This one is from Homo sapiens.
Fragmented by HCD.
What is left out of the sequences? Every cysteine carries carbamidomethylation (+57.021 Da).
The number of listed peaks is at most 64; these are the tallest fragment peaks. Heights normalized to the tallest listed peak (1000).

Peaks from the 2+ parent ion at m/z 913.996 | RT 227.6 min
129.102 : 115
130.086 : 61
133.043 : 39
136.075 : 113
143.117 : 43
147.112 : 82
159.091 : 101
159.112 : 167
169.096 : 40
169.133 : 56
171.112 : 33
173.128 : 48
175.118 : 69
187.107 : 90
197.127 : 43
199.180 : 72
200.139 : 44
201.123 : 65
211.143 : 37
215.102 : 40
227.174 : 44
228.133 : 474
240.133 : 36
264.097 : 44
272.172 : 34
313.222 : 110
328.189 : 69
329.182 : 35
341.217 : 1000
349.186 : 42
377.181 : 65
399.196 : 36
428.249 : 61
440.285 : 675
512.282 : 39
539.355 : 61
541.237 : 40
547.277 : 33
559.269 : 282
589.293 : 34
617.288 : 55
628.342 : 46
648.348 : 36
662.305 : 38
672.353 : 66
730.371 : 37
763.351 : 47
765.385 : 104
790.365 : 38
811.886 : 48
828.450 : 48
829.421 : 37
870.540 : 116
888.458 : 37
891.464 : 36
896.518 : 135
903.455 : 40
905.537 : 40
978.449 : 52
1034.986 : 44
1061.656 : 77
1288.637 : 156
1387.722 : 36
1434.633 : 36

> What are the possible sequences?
{"(carb)-ALIVVPYAEGVIPDEAK": "99%"}

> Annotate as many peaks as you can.
129.102: y1-H2O
130.086: y1-NH3
136.075: imm Y
147.112: y1
169.133: int VP-CO
197.127: int VP
199.180: int LI-CO
200.139: a2
201.123: y2-NH3
211.143: int IP
227.174: int LI
228.133: b2
313.222: a3
329.182: y3-H2O
341.217: b3
440.285: b4
539.355: b5
559.269: y5
617.288: int PYAEGV
672.353: y6
828.450: y8
1288.637: y12

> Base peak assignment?
The peak at m/z 341.217 comes from b3, that is, the first 3 residues (ALI), charge 1+.

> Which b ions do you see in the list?
b2, b3, b4 and b5.

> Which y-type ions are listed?
y1, y5, y6, y8 and y12.

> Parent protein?
Serine/arginine-rich splicing factor 11 (SRSF11, Q05519), residues 104 to 120.